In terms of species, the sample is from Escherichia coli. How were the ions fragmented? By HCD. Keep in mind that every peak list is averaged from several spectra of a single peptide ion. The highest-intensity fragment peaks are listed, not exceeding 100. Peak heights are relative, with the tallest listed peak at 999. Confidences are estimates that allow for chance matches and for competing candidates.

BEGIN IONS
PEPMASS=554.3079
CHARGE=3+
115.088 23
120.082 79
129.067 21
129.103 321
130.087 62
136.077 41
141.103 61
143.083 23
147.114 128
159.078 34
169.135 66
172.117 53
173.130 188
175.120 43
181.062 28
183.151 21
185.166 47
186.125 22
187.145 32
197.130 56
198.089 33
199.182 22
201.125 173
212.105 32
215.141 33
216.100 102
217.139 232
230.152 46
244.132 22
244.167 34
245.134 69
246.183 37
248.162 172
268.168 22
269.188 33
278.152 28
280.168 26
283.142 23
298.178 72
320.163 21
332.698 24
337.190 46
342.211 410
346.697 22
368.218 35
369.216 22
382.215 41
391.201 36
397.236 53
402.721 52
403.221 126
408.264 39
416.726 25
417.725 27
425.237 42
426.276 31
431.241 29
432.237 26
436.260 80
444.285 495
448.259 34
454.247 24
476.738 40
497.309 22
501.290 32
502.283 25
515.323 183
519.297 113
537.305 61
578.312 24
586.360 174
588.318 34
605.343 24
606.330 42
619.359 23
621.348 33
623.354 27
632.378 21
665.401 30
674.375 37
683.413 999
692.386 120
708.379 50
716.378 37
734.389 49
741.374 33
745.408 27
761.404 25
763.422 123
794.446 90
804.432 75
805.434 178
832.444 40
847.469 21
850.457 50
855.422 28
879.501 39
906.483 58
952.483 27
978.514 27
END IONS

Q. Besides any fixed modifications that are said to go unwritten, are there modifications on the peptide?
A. Nope.

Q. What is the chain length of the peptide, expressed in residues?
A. Length: 16 residues.

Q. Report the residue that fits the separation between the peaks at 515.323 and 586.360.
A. With a residue mass of 71.037, alanine (A) matches the gap of 71.037.

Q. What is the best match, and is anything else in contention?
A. MLKFTAASQPAAPVTK, confident, 99%

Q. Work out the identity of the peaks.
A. int. AA-CO (115.088); F immonium (120.082); y(1)-H2O (129.103); y(1)-NH3 (130.087); int. AA (143.083); y(1) (147.114); int. AS (159.078); int. PV-CO (169.135); int. VT-CO (173.130); int. PV (197.130); int. SQ-H2O (198.089); int. VT (201.125); int. SQ (216.100); a(2) (217.139); y(2)-H2O (230.152); int. TAA (244.132); b(2) (245.134); y(2) (248.162); int. APV (268.168); int. PVT-H2O (280.168); int. PVT (298.178); int. FTA (320.163); int. PAAP (337.190); y(7)++ (342.211); b(6)++ (346.697); int. APVT (369.216); b(7)++ (382.215); int. FTAA (391.201); y(8)-H2O++ (397.236); b(8)-H2O++ (416.726); y(4)-H2O (426.276); int. PAAPV (436.260); y(4) (444.285); int. KFTA (448.259); y(5)-H2O (497.309); b(4)-H2O (502.283); y(5) (515.323); int. PAAPVT (537.305); y(6) (586.360); b(5) (621.348); y(7)-H2O (665.401); b(6)-H2O (674.375); y(7) (683.413); b(6) (692.386); b(7)-H2O (745.408); b(7) (763.422); y(8)-NH3 (794.446); b(8)-H2O (832.444); b(8) (850.457); b(9) (978.514)

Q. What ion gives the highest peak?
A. At m/z 683.413 the ion is y(7), which denotes the last 7 residues (PAAPVTK), charge 1+.

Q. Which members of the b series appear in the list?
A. b2, b5, b6, b7, b8 and b9.

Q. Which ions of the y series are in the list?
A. y1, y2, y4, y5, y6 and y7.

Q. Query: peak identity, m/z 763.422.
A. The annotation at m/z 763.422 is b(7), which stands for the first 7 residues (MLKFTAA), charge 1+.